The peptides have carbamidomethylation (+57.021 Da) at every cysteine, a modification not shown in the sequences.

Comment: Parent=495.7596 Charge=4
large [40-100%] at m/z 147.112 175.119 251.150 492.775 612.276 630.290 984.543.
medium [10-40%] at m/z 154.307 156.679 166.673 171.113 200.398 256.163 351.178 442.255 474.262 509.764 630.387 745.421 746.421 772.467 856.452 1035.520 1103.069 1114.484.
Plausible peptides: {"LHYESPAPTPDQIDRLK": 0.90}
PTMs: none
Formula: C88H138N24O28
Precursor mass error: -1.0 ppm
Matched intensity: 40%
Backbone bonds with an ion: 5 of 16
Protein match: Thymidine phosphorylase (TYMP, A0A671W9R7)
Location: 463-479
Taxon: Sparus aurata
Observed mass: 1979.009 Da
Residues whose order the peaks leave open: L1-H2, Y3-S5, P6-T9, P10-D11, Q12-L16
Fragment ions: y1 at 147.112 | y6 at 772.467 | y8 at 984.543 | y8 2+ at 492.775 | b2 at 251.150 | b5 at 630.290 | b5-H2O at 612.276

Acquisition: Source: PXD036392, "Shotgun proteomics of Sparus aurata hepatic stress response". The sample material stems from Sparus aurata. Digestion of the proteins employed trypsin. Run on Q Exactive.